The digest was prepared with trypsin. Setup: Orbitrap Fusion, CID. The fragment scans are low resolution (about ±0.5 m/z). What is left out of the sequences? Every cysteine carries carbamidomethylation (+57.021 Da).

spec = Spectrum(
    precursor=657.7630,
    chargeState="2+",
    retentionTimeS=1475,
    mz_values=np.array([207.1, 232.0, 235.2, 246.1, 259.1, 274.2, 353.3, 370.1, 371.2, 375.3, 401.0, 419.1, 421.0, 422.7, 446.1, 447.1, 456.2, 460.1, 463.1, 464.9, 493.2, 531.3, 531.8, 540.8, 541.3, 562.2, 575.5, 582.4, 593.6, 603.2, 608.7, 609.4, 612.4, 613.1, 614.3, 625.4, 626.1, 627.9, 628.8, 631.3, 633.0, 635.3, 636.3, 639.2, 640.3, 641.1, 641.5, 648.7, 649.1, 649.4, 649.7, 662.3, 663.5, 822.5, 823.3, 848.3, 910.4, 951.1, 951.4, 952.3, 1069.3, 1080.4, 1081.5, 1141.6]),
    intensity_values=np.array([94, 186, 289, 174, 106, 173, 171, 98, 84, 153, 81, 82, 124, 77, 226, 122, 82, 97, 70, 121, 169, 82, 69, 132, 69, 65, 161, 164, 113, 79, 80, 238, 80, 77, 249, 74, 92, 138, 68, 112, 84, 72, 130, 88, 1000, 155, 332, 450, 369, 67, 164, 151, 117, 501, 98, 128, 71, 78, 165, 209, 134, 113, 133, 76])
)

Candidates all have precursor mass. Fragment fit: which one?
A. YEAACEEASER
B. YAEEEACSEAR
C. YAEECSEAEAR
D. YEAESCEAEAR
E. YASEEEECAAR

The answer is C.

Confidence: 99%
Assignments: 207.1 a2, 235.2 b2, 246.1 y2, 375.3 y3, 446.1 y4, 493.2 b4, 531.8 y9-H2O^2+, 540.8 y9^2+, 575.5 y5, 625.4 a5, 635.3 b5-H2O, 648.7 p-H2O^2+, 662.3 y6, 822.5 y7, 823.3 y7 isotope, 951.4 y8, 1069.3 b9, 1080.4 y9